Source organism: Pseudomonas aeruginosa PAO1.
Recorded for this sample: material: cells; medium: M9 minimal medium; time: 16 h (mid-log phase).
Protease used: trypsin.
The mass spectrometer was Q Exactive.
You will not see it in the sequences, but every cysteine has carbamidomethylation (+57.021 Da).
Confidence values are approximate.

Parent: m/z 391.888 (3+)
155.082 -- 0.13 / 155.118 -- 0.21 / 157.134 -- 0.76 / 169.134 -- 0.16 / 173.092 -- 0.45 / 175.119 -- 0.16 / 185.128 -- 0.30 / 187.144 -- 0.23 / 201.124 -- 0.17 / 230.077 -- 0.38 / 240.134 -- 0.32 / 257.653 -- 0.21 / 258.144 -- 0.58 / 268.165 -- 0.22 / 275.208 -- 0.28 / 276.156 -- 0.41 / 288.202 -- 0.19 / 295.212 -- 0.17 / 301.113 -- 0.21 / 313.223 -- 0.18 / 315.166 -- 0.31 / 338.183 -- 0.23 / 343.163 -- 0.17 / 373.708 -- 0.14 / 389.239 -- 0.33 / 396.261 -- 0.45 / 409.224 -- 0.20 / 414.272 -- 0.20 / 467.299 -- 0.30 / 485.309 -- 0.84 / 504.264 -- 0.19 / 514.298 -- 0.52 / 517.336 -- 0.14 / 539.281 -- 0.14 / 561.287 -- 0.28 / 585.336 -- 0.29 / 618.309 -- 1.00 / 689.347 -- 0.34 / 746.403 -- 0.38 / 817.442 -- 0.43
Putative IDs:
#1 KALTAAGGDIEK | 0.99
Modifications: none; Formula: C50H88N14O18; Theoretical neutral mass: 1172.6401 Da; Share of listed intensity explained: 61%; Cleavages seen: 8 of 11; Taxon: Pseudomonas aeruginosa; Observed mass: 1172.642 Da
Fragment ions: 618.309 (y6), 485.309 (b5), 157.134 (internal AL-CO), 258.144 (y2-H2O), 173.092 (internal TA), 396.261 (b4-H2O), 276.156 (y2), 230.077 (internal GGD), 689.347 (y7), 389.239 (y3), 185.128 (internal AL), 467.299 (b5-H2O), 561.287 (y5), 301.113 (internal AGGD), 414.272 (b4), 504.264 (y4), 313.223 (b3), 295.212 (b3-H2O), 343.163 (internal GGDI), 155.082 (internal TA-H2O)